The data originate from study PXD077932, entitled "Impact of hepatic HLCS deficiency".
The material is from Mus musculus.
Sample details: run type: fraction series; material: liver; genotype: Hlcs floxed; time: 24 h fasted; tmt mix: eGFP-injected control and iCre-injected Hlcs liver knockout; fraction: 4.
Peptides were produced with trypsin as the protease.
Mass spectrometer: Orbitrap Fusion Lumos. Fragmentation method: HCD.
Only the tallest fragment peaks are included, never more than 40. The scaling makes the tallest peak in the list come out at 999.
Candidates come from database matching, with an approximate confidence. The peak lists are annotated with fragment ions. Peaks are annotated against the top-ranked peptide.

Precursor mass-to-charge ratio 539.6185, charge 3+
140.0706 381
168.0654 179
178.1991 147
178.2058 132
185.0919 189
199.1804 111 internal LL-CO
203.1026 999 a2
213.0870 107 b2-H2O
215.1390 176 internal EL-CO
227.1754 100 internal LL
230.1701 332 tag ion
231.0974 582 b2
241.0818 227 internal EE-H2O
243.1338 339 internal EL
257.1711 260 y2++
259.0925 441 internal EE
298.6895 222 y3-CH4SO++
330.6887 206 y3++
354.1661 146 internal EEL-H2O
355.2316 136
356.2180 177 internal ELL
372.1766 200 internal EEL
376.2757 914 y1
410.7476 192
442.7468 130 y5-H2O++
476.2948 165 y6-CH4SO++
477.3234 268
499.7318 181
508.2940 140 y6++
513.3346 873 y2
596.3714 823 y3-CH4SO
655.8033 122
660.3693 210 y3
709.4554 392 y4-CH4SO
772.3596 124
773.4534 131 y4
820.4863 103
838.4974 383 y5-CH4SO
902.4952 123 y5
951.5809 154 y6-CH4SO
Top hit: TEEELLEIM(ox)HK(tmt) (prob. 99%)
Modifications: oxidation on M9 and a TMT 6/10/11-plex tag on K11
Molecular formula: C67[13C]4H118N15[15N]O24S
Intensity explained: 81%
Bond coverage: 7 of 10
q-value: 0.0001
From protein: Carboxylesterase 1F (Ces1f, Q91WU0)
Residues: 289-299
Taxon: Mus musculus
Observed mass: 1615.834 Da
Order taken from the database: T1-E2, E3-L5